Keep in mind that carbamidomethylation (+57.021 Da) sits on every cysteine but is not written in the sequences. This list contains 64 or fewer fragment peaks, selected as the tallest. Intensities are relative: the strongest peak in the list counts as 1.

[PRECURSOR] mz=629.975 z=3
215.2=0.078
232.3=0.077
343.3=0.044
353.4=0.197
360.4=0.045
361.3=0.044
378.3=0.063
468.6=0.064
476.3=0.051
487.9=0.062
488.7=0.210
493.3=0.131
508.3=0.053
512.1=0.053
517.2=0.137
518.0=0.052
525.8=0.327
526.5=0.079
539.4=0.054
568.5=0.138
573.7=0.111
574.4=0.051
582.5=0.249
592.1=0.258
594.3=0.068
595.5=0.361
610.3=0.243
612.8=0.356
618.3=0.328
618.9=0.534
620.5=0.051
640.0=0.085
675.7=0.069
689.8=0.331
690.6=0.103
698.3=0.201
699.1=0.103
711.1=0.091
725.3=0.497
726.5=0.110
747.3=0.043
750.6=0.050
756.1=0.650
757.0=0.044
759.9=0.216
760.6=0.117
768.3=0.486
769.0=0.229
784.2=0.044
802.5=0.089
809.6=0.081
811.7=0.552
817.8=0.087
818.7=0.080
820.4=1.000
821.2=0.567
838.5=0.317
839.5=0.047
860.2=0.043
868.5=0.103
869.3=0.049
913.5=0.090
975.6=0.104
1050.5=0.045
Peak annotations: y3 +VTK[Label:13C(6)] at 353.4, y5 +AD at 539.4, y6 +A at 610.3, y7 +D at 725.3, y8 +L at 838.5, y9 +H at 975.6, y9(2+) at 488.7, y12(2+) +QYE at 698.3, y13(2+) +D at 756.1, y14(2+) +E at 820.4, b3 +NK[Label:13C(6)]E at 378.3, b4 +D at 493.3, b6 +QY at 784.2, b7 +E at 913.5, b8 +H at 1050.5, b8(2+) at 525.8, b9(2+) +L at 582.5, b10(2+) +D at 640.0, b12(2+) +AA at 711.1, b13(2+) +D at 768.3, b14(2+) +V at 817.8, b15(2+) +T at 868.5, b2-NH3 at 232.3, b3-H2O at 360.4, b4-NH3 at 476.3, y7+i at 726.5, y8+i at 839.5
Possible sequences:
  NK[Label:13C(6)]EDQYEHLDAADVTK[Label:13C(6)] (99%)
PTMs: a heavy SILAC label on K2 and a heavy SILAC label on K16
Calculated monoisotopic mass: 1886.9049 Da
Share of listed intensity explained: 50%
Cleavages seen: 13 of 15
Protein: Heat shock 70 kDa protein 4 (Hspa4, Q61316)
Residues: 719-734
Species: Mus musculus
Neutral mass: 1886.903 Da

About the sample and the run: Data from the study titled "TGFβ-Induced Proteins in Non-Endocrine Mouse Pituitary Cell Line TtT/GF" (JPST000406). The sample derives from Mus musculus. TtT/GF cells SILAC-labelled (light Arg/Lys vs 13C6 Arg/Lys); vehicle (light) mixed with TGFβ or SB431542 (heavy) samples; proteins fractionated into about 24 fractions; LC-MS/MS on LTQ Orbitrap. Recorded for this sample: strain: TtT/GF; material: cultured cells; silac mix: vehicle (light) and SB431542 TGFβ receptor I inhibitor (heavy); fraction: fraction 3. Digest: trypsin. Measured on LTQ Orbitrap. Low-resolution MS/MS; allow 0.5 m/z on fragment masses.